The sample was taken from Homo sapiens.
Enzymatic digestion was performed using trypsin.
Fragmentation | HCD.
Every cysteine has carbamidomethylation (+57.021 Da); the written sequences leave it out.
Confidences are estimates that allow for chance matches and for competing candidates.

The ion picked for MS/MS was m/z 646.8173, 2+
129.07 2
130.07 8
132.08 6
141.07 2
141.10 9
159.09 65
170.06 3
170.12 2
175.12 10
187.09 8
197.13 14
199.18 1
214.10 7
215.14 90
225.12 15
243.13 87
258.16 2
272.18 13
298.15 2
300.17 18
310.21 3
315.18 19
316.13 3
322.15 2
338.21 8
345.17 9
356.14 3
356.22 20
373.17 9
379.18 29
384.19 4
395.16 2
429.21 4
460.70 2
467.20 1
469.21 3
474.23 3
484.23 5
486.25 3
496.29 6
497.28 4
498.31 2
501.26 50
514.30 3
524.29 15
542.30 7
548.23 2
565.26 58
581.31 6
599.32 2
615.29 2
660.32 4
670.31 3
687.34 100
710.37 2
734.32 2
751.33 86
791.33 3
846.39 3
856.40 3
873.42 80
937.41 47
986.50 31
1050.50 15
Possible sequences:
#1 ELLWWWGM[Oxidation]R (0.99)
Error: +2.2 ppm | From protein: Interleukin-1 receptor-associated kinase-like 2 (IRAK2, O43187) | Protein positions: 59-67 | Species: Homo sapiens | Stretches of unproven order: E1-L2
Peaks accounted for:
175.12 → y1
322.15 → y2
379.18 → y3
565.26 → y4
751.33 → y5
937.41 → y6
469.21 → y6^2
1050.50 → y7
243.13 → b2
356.22 → b3
542.30 → b4
258.16 → y2-64
315.18 → y3-64
501.26 → y4-64
548.23 → y4-17
687.34 → y5-64
734.32 → y5-17
873.42 → y6-64
460.70 → y6-17^2
986.50 → y7-64
225.12 → b2-18
338.21 → b3-18
524.29 → b4-18
710.37 → b5-18
215.14 → a2
514.30 → a4
272.18 → int. LW-28
300.17 → int. LW
345.17 → int. WW-28
373.17 → int. WW
486.25 → int. LWW
159.09 → imm(W)